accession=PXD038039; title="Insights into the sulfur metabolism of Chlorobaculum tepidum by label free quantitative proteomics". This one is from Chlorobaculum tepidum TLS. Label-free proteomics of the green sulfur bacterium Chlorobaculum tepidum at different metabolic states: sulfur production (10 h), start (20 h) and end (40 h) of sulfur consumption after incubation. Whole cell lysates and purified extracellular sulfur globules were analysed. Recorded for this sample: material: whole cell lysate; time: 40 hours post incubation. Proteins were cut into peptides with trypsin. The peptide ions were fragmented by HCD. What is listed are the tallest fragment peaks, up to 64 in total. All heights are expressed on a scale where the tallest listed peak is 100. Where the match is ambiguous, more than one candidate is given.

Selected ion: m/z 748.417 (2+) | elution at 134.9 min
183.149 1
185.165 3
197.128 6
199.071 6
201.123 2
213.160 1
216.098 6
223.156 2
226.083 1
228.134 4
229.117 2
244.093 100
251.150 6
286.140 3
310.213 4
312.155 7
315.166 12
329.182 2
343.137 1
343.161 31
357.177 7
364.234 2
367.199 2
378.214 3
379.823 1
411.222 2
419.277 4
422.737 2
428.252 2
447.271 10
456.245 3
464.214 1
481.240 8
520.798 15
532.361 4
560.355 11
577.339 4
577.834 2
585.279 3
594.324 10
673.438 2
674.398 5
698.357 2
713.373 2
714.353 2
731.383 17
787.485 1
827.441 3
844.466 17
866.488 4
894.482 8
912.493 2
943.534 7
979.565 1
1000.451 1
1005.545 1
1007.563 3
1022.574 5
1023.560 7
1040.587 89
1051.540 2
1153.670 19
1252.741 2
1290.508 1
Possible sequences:
1. DGAVLPVLHLNGYK [99%]
Mods: none | Formula: C69H110N18O19 | Calculated monoisotopic mass: 1494.8195 Da | Bond coverage: 9 of 13 | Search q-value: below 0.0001 | Protein match: Probable phosphoketolase (CT1524, Q8KCA0) | Organism: Chlorobaculum tepidum
Peaks accounted for: int(VL-CO) = 185.165; int(PV) = 197.128; int(VL) = 213.160; a3+ = 216.098; int(LH-CO) = 223.156; b3-H2O+ = 226.083; int(LN) = 228.134; b3+ = 244.093; int(LH) = 251.150; int(VLP) = 310.213; a4+ = 315.166; b4+ = 343.161; int(LHL) = 364.234; y3+ = 367.199; y7++ = 422.737; a5+ = 428.252; int(PVLH) = 447.271; b5+ = 456.245; y4-NH3+ = 464.214; y4+ = 481.240; y9++ = 520.798; int(PVLHL) = 560.355; y10++ = 577.339; y5+ = 594.324; int(PVLHLN) = 674.398; y6-NH3+ = 714.353; y6+ = 731.383; y7-NH3+ = 827.441; y7+ = 844.466; y8+ = 943.534; y9-NH3+ = 1023.560; y9+ = 1040.587; y10+ = 1153.670; y11+ = 1252.741